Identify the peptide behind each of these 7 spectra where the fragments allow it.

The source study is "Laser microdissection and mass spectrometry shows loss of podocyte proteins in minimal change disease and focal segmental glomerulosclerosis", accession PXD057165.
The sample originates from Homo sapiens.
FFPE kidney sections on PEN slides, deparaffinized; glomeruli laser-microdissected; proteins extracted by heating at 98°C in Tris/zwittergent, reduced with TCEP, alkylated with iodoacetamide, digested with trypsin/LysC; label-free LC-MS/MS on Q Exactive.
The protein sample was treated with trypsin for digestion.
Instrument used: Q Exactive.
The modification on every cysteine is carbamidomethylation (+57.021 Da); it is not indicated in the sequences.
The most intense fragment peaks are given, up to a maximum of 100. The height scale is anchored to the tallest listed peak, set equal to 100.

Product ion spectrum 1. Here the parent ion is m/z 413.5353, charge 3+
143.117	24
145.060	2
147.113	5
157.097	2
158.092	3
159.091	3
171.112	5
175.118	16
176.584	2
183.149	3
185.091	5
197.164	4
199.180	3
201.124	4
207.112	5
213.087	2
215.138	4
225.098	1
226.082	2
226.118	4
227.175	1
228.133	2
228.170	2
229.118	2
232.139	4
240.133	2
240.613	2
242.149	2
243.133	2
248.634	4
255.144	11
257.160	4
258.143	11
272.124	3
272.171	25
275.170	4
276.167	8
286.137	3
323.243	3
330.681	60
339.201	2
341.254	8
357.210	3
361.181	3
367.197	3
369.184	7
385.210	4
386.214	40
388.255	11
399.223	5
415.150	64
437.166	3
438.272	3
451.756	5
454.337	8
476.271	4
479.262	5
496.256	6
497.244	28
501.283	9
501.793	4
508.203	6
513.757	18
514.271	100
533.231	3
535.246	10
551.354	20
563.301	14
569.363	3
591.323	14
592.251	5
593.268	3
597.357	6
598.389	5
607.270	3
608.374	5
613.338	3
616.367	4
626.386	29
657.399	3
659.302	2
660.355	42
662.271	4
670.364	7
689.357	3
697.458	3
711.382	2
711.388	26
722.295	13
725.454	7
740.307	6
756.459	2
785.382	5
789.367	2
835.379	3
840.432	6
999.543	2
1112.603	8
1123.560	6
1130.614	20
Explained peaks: y1 175.118 | y2 232.139 | y3 361.181 | y6 711.388 | y7 840.432 | y8(2+) 513.757 | y9 1123.560 | b2 213.087 | y1-17 158.092 | a2 185.091 | immonium W 159.091
Possible identities:
- DPWEPPREGR - very likely
Error: +0.1 ppm

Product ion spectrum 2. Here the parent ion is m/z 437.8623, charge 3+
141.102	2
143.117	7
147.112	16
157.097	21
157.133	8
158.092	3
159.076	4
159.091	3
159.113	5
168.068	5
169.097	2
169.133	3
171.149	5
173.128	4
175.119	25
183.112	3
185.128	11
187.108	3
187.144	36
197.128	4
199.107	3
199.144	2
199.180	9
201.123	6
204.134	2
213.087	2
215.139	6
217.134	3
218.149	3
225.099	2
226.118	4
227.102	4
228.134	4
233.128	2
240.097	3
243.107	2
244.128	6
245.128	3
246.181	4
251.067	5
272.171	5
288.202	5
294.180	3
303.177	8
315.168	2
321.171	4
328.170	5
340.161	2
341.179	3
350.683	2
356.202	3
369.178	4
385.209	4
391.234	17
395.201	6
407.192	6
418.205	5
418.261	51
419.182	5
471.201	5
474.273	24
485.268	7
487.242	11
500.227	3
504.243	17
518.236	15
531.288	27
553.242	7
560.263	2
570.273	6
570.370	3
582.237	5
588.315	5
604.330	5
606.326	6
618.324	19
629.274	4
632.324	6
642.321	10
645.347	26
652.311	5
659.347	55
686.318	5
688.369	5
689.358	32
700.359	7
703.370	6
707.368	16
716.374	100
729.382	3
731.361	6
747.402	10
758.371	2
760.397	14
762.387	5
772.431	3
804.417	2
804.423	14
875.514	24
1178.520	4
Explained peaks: y1 175.119 | y3(2+) 227.102 | y4 582.237 | b2 244.128 | b3 341.179 | b4 504.243 | y1-17 158.092 | y4-64 518.236 | b2-18 226.118
Possible identities:
- KDPYPEEM[+15.9949]MR - toss-up
- KDPYPEEMM[+15.9949]R - long shot
These differ only in where the modification sits.

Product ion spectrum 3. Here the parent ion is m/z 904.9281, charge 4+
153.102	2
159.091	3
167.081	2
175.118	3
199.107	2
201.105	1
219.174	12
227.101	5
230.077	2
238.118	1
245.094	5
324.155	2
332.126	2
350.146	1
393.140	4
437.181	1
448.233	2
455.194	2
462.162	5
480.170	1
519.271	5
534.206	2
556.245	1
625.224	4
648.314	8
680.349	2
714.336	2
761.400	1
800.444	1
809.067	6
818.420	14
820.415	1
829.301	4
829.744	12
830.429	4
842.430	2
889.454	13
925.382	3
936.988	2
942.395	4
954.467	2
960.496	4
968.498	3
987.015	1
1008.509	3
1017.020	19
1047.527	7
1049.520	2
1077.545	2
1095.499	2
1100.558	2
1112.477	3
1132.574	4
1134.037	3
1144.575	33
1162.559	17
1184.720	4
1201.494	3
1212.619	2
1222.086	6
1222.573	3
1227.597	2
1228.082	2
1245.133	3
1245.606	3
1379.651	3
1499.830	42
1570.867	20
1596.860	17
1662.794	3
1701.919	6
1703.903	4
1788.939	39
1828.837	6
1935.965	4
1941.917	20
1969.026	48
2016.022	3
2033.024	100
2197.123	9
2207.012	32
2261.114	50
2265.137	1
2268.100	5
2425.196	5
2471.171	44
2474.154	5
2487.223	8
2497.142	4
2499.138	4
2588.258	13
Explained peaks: y1 175.118 | y13 1499.830 | y14 1570.867 | y17 1935.965 | y17(2+) 968.498 | y18 2033.024 | y18(2+) 1017.020 | y20 2261.114 | y22 2487.223 | y22(3+) 829.744 | y23 2588.258 | b2 230.077 | b3 393.140 | b4 480.170 | b7 942.395 | y18-64 1969.026 | y18-17 2016.022 | y18-17(2+) 1008.509 | y20-64 2197.123 | b4-18 462.162 | b5-18 625.224 | b9-18 1112.477 | int TP 199.107 | int PE 227.101 | int PEP 324.155 | int YW 350.146 | int SYW 437.181 | int PEPM 455.194 | int PMSM[+15.9949]A 534.206 | immonium W 159.091
Possible identities:
- NDYSYWLSTPEPMPMSM[+15.9949]APITGENIRPFISR - toss-up
- NDYSYWLSTPEPMPM[+15.9949]SMAPITGENIRPFISR - long shot
These differ only in where the modification sits.

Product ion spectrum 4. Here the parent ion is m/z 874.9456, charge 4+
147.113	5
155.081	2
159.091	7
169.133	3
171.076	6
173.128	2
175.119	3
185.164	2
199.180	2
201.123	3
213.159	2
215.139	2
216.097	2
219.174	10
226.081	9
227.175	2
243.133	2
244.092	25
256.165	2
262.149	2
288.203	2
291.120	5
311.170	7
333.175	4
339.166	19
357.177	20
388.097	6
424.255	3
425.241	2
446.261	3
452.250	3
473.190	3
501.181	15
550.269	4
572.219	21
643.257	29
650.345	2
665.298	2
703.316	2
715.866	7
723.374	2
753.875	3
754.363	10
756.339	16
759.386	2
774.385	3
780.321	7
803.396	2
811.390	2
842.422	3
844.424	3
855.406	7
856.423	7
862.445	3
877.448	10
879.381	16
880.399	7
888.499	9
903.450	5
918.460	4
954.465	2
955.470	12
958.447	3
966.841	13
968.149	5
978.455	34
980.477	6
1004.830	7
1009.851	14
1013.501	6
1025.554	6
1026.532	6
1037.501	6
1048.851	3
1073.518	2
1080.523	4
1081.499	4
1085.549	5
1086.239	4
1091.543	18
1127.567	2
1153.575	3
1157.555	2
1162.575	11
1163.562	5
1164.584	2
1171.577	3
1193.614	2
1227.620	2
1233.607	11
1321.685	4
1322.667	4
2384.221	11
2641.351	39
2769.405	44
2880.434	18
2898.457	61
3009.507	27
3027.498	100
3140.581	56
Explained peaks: y1 147.113 | y3 333.175 | y4 446.261 | y8 888.499 | y9 1025.554 | y12(2+) 715.866 | y20 2384.221 | y23 2641.351 | y24 2769.405 | y25 2898.457 | y26 3027.498 | y27 3140.581 | b2 244.092 | b3 357.177 | y17-18(2+) 1013.501 | y18-18(2+) 1091.543 | y25-18 2880.434 | y26-18 3009.507 | b2-18 226.081 | b3-18 339.166 | b4-18 452.250 | a2 216.097 | int SI-28 173.128 | int LL-28 199.180 | int SI 201.123 | int LE-28 215.139 | int LL 227.175 | int LE 243.133
Possible identities:
- ENLLEEQGSIALRQEQIDNQYHSLLELGEK - very likely
Error: +1.5 ppm

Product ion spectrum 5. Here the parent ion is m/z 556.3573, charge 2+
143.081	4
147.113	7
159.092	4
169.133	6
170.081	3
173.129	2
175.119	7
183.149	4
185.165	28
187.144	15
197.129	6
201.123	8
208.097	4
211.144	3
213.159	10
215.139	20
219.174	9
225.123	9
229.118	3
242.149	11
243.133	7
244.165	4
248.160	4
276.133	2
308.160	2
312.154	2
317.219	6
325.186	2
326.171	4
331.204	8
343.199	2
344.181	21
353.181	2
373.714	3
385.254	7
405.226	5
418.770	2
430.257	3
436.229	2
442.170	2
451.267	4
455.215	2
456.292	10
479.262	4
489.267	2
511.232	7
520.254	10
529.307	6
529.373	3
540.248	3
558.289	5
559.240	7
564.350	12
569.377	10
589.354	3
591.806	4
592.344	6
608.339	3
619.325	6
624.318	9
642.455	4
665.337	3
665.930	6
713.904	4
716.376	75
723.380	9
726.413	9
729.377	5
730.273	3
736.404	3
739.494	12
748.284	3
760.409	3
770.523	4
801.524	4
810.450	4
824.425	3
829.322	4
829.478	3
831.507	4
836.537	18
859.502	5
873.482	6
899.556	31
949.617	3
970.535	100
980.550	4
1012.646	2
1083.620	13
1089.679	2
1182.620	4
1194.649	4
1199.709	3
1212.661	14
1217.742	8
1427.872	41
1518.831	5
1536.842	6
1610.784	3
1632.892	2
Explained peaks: y1 147.113 | y3 317.219 | y5 529.373 | y6 642.455 | y7 770.523 | y8 899.556 | y9 1012.646 | b2 213.159 | a2 185.165
Possible identities:
- VIEQLLVGLK - very likely
Error: -1.1 ppm

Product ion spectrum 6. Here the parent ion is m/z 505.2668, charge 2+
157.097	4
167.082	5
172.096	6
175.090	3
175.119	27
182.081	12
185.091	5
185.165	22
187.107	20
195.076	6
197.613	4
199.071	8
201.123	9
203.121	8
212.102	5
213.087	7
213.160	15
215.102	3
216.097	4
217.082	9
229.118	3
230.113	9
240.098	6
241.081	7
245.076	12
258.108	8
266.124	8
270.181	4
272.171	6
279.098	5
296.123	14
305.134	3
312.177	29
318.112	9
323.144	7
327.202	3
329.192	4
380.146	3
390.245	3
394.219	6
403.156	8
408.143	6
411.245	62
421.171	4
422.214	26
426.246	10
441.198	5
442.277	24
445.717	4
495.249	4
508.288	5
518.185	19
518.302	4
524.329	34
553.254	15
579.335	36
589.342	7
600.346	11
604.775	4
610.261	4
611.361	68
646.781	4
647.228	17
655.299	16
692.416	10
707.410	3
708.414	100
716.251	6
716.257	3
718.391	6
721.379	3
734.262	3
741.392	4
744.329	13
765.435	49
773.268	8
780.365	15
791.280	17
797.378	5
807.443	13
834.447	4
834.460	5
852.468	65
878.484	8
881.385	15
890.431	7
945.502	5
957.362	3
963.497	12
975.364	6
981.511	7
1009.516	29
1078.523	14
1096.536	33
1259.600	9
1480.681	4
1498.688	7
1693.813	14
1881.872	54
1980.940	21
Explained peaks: y1 175.119 | y2 272.171 | y4 442.277 | y5 579.335 | y6 692.416 | y7 807.443 | y8 878.484 | b3 318.112 | a2 175.090
Possible identities:
- MADLHAVPR - very likely
Error: +1.5 ppm

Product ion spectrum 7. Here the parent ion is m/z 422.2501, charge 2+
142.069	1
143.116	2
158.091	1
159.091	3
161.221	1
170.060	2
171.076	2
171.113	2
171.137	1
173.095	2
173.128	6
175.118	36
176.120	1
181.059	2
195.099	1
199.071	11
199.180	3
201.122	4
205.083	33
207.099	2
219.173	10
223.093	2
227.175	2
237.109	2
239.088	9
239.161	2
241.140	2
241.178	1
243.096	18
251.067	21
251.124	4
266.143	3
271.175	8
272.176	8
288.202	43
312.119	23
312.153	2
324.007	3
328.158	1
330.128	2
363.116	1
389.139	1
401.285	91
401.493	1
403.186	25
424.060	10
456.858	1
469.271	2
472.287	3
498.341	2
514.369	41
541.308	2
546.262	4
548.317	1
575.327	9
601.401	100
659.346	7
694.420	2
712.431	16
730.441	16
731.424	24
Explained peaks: y1 175.118 | y2 288.202 | y3 401.285 | y4 514.369 | y5 601.401 | y6 730.441 | b2 243.096 | b3 330.128 | y1-17 158.091 | y2-17 271.175 | y6-18 712.431 | b3-18 312.119 | int SI-28 173.128 | int II-28 199.180 | int SI 201.122 | int II 227.175 | y1+i 176.120
Possible identities:
- [+42.0106]-AESIIIR - very likely
- [+42.0106]-AESLLLR - long shot
The I/L forms fit the peaks equally well.
Error: -0.6 ppm